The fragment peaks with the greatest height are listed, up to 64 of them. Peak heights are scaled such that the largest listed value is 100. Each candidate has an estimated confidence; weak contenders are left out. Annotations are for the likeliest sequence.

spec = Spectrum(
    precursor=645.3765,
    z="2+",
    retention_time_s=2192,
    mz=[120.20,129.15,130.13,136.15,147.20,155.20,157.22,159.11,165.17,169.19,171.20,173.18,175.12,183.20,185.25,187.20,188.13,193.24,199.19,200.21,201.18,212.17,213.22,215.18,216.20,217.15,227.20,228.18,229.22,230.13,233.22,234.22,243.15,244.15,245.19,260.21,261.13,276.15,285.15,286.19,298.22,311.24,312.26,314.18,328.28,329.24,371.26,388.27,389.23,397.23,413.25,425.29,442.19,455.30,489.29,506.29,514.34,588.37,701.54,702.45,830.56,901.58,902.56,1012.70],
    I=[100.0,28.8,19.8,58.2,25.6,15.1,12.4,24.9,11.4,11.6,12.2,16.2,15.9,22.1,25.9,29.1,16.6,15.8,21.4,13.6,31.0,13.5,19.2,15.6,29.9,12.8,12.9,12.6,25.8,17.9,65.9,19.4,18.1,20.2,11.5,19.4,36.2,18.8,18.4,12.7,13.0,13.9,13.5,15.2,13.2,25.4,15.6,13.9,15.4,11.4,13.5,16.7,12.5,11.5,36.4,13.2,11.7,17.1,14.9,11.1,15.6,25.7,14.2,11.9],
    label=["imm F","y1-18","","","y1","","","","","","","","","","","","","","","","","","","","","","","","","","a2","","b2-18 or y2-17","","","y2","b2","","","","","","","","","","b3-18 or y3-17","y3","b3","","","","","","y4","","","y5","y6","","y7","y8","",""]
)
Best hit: LFQAELVTQIK [0.99]
Modified residues: none
Molecular formula: C60H100N14O17
Theoretical neutral mass: 1288.7391 Da
Precursor error: -0.5 ppm
Intensity explained: 34%
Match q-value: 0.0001
Protein: Uncharacterized protein LOC107965473 (107965473, A0A7M7IK51)
Protein positions: 161-171
Neutral mass: 1288.738 Da
Order taken from the database: L1-F2

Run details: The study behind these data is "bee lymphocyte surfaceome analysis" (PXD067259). Organism: Apis mellifera. Digestion of the proteins employed trypsin. Instrument: Orbitrap Exploris 240, HCD. Low-resolution MS/MS; allow 0.5 m/z on fragment masses.